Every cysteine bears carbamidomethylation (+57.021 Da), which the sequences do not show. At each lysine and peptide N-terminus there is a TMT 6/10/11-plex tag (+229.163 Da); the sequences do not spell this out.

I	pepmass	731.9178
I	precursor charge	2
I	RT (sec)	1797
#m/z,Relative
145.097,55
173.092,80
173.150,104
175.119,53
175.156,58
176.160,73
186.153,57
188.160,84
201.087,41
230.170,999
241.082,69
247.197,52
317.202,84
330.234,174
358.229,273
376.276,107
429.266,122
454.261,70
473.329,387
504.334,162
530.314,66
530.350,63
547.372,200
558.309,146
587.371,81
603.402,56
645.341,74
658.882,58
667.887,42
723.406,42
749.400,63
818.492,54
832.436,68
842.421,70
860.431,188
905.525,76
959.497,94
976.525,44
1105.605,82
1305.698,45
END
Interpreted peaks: y2 +KQ = 504.334, y3 +V = 603.402, y5 +SQ = 818.492, y6 +S = 905.525, y8 +AE = 1105.605, b1 +Q = 358.229, b2 +A = 429.266, b3 +E = 558.309, b4 +S = 645.341, b6 +SQ = 860.431, b7 +V = 959.497, b8++ +K = 658.882, b6-H2O = 842.421, a1 = 330.234, a3 = 530.314, a6 = 832.436, precursor-NH3++ = 723.406, tag ion = 230.170
Plausible peptides:
1) QAESSQVKQ (prob. 99%)
Modified residues: only the fixed ones | Molecular formula: C56[13C]8H109N15[15N]2O21 | Mass error: +1.2 ppm | Intensity explained: 59% | Backbone bonds with an ion: 7 of 8 | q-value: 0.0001 | From protein: Kininogen 2 (Kng2, A0A338P699) | Location: 129-137 | Order not shown by the fragments: S5-Q6

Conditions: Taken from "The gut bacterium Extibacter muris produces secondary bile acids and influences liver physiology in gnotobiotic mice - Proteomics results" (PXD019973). The origin of the sample is Mus musculus. The sample: material: liver. The proteins underwent trypsin digestion. Source instrument: Q Exactive HF.